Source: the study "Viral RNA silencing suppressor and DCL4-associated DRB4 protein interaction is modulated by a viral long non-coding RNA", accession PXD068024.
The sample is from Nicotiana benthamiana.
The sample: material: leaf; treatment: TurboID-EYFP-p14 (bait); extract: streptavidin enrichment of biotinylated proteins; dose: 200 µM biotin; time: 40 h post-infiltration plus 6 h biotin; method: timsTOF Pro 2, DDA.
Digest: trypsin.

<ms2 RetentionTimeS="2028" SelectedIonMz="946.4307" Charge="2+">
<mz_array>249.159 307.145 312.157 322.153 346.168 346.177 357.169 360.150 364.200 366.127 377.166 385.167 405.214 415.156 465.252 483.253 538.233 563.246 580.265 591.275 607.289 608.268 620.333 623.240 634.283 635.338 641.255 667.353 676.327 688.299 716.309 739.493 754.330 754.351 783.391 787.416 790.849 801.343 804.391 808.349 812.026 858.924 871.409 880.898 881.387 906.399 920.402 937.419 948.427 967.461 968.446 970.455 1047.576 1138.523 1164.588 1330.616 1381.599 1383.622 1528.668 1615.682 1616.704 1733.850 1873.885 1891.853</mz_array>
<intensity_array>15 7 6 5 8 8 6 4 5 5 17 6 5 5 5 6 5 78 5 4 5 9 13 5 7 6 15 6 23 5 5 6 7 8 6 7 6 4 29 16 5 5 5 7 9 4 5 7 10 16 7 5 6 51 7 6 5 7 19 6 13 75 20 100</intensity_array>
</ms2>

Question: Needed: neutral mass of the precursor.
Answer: Take the m/z, subtract 1.00728, multiply what remains by 2, and you get 1890.847 Da.

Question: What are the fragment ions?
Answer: precursor (1891.853), y4 (563.246), y9 (1138.523), y6 (804.391), y5 (676.327), y12 (1528.668), y3 (377.166), y13^2 (808.349), y7 (967.461), a2 (249.159), y14-NH3^2 (881.387), b5-NH3 (608.268), b3-H2O (346.177), b6 (754.351), precursor-H2O^2 (937.419), y14-H2O^2 (880.898), y10^2 (634.283), y13 (1615.682), y11 (1381.599), internal NEGN (415.156), b5-H2O (607.289), internal YQL (405.214)

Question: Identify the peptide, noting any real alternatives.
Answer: IYSFNEGNYQLWDDK - 99%

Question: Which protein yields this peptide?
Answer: fructose-bisphosphatase (LOC104232283, A0A1U7WV18, Nicotiana sylvestris), residues 286 to 300 (other genes whose proteins hold it: 2).